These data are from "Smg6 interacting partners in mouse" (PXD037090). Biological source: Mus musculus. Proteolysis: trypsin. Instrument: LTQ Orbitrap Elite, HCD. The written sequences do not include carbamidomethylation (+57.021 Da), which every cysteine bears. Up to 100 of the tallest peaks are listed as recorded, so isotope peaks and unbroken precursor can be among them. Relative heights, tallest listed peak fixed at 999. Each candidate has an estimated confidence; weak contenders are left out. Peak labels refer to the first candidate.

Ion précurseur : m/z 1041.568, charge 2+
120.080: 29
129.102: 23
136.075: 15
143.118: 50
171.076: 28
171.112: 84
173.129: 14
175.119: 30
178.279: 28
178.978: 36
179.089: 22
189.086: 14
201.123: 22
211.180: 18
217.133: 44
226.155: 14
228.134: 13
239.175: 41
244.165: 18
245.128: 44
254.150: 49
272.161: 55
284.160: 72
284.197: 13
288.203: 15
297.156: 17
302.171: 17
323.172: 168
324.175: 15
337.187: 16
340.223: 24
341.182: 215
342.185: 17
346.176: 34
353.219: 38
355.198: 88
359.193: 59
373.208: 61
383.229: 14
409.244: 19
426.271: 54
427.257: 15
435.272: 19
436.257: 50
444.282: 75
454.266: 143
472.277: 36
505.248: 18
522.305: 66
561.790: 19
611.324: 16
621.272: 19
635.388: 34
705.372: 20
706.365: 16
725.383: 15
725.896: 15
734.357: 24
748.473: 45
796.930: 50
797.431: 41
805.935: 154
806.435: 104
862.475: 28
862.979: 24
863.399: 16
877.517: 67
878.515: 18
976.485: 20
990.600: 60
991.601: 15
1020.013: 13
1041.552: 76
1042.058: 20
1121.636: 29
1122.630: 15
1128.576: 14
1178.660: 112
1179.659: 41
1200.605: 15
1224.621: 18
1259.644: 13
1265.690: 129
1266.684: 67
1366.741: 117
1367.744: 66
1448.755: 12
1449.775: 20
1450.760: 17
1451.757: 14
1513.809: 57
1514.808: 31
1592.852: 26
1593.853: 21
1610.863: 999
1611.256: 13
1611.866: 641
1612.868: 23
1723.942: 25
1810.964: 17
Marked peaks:
mz,ion
175.12,y(1)
288.20,y(2)
435.27,y(3)
522.31,y(4)
635.39,y(5)
748.47,y(6)
877.52,y(7)
990.60,y(8)
1121.64,y(9)
1178.66,y(10)
1265.69,y(11)
1366.74,y(12)
1513.81,y(13)
1610.86,y(14)
805.94,y(14)++
1723.94,y(15)
862.48,y(15)++
1810.96,y(16)
171.11,b(2)
272.16,b(3)
359.19,b(4)
472.28,b(5)
1592.85,y(14)-H2O
796.93,y(14)-H2O++
254.15,b(3)-H2O
341.18,b(4)-H2O
454.27,b(5)-H2O
143.12,a(2)
244.17,a(3)
444.28,a(5)
171.08,int. TS-H2O
173.13,int. VT-CO
189.09,int. TS
201.12,int. VT
217.13,int. PF-CO
245.13,int. PF
284.16,int. TSL-H2O
302.17,int. TSL
346.18,int. PFT
621.27,int. PFTSGM
120.08,immonium F
342.19,b(4)-H2O isotope
797.43,y(14)-H2O++ isotope
806.44,y(14)++ isotope
862.98,y(15)++ isotope
878.52,y(7) isotope
991.60,y(8) isotope
1179.66,y(10) isotope
1266.68,y(11) isotope
1367.74,y(12) isotope
1514.81,y(13) isotope
1593.85,y(14)-H2O isotope
1611.87,y(14) isotope
1612.87,y(14) 2nd isotope
Likeliest peptide: AVTSLPFTSGMIELLSFLR (99%)
Modifications: none | Calculated mass: 2081.1231 Da | Explained intensity: 78% | Backbone bonds with an ion: 17 of 18